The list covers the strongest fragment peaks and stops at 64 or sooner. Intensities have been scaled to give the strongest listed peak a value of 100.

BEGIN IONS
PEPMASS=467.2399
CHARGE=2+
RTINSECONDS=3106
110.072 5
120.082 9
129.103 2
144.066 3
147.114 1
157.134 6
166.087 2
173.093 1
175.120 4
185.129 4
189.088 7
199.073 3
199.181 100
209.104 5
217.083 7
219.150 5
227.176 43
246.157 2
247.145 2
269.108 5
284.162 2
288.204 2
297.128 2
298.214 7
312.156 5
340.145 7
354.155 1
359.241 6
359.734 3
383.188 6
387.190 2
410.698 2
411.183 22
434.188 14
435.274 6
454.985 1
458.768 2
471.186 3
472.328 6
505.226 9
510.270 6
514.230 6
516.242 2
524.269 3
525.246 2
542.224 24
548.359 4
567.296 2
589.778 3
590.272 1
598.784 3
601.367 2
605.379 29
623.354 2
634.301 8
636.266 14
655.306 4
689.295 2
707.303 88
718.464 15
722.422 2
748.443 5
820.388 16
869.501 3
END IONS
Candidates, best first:
  LLAMAHMF	0.99
PTMs: none | Precursor error: +4.3 ppm | Explained intensity: 64% | Source protein: Cytoplasmic dynein 1 heavy chain 1 (DYNC1H1, Q14204) | Residues: 4001-4008 | Measured neutral mass: 932.465 Da | Stretches of unproven order: none
Fragment matches: immonium H = 110.072, immonium F = 120.082, int LA-CO = 157.134, y1 = 166.087, int LA = 185.129, a2 = 199.181, int AH = 209.104, b2 = 227.176, int HM = 269.108, y2 = 297.128, b3 = 298.214, int MAH = 340.145, y6++ = 354.155, y7++ = 410.698, int AMAH = 411.183, y3 = 434.188, int MAHM = 471.186, y4 = 505.226, y5 = 636.266, y6 = 707.303, y7 = 820.388

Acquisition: Organism: Homo sapiens. Spectra were acquired by HCD fragmentation.